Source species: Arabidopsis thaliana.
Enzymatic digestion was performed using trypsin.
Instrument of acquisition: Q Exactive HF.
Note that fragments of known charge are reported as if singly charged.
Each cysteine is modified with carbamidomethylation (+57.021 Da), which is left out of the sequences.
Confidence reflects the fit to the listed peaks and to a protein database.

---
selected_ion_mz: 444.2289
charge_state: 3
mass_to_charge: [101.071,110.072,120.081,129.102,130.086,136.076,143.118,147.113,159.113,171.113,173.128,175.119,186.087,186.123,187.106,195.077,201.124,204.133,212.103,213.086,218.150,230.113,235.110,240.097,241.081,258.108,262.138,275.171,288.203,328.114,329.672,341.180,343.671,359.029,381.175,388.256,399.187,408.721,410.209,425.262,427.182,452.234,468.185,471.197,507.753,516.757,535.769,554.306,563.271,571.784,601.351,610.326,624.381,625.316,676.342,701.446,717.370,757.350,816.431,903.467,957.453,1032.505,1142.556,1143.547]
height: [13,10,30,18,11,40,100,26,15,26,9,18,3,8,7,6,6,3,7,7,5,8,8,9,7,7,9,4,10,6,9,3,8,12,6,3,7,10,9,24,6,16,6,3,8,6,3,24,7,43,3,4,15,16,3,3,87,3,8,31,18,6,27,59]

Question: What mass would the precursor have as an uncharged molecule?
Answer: The m/z less the proton mass (1.00728), all multiplied by 3, is 1329.665 Da.

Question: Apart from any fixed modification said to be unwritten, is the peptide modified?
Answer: No, there is none to report.

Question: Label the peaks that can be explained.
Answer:
ion	m/z
imm(Q)	101.071
imm(H)	110.072
imm(Y)	136.076
a2	143.118
int. SV-CO	159.113
b2	171.113
y1	175.119
int. SV	187.106
int. QE-CO	230.113
int. QE-H2O	240.097
int. QE	258.108
y2	288.203
y6^2+	408.721
b4-H2O	410.209
y3	425.262
y7^2+	452.234
y8-H2O^2+	507.753
y8^2+	516.757
y4	554.306
y9-H2O^2+	571.784
y5	717.370
y6	816.431
y7	903.467
y8	1032.505
y9-H2O	1142.556
y9-NH3	1143.547

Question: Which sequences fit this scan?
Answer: AVQESVYEHIR
Certainty: firm

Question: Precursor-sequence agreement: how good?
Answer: We calculate m/z 444.2298, so the error is -2.1 ppm.

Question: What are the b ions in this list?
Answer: b2.

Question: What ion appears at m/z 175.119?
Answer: What appears at m/z 175.119 is y1, namely the last residue (R), charge 1+.